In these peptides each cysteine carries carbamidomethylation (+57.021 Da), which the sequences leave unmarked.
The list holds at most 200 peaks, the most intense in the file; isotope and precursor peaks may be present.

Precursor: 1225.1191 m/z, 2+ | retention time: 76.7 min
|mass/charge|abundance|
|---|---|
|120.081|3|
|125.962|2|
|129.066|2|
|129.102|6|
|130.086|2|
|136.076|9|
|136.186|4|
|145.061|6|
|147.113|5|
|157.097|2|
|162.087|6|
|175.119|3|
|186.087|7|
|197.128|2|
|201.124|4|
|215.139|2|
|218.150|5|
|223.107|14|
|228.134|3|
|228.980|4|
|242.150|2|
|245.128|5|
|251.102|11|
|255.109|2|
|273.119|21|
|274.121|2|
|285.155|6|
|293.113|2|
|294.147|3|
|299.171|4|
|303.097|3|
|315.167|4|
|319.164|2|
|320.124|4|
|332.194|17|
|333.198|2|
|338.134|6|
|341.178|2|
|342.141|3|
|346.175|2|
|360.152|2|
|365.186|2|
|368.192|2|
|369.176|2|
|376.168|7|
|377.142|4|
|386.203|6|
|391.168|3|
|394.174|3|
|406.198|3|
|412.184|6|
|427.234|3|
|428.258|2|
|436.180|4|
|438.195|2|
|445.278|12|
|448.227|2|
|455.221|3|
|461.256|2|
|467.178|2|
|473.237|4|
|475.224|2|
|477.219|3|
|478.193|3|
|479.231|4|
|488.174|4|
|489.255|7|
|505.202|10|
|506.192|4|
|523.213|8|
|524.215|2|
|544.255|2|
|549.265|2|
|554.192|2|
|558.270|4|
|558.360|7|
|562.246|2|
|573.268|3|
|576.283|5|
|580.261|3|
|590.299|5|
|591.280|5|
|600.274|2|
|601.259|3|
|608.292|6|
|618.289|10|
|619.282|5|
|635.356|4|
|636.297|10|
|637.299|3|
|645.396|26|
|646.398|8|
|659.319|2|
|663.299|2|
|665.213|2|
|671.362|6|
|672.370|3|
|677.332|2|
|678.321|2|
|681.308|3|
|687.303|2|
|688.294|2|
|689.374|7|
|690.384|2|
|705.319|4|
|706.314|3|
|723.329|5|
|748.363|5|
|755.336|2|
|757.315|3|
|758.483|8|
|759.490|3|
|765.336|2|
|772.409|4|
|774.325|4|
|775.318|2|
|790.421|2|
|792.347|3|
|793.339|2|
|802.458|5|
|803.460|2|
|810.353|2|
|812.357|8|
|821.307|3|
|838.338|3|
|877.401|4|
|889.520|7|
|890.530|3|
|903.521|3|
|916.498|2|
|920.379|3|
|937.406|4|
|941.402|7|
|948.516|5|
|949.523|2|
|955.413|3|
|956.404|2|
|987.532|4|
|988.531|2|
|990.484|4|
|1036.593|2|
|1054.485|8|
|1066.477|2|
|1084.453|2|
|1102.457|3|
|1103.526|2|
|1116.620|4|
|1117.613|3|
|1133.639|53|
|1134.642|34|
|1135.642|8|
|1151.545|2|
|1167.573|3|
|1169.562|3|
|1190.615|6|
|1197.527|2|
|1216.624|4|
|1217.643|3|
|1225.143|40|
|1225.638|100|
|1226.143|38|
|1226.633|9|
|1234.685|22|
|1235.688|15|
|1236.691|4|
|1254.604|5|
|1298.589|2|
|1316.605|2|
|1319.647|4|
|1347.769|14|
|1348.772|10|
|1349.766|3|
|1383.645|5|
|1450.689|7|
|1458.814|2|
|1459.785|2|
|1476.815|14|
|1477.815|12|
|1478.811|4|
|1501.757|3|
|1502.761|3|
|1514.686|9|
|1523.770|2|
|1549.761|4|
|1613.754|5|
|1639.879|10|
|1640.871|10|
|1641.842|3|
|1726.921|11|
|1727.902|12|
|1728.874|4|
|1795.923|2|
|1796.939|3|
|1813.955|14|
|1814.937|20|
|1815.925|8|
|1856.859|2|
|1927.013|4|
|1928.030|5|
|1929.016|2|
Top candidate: unknown
Precursor neutral mass: 2448.224 Da

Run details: Experimental condition: organism: Metallosphaera javensis and Candidatus Micrarchaeota ARM-1; material: whole cells; treatment: co-culture with symbiont ARM-1. Proteins were proteolysed with trypsin. Spectra were acquired by HCD fragmentation; the instrument was Orbitrap Exploris 480.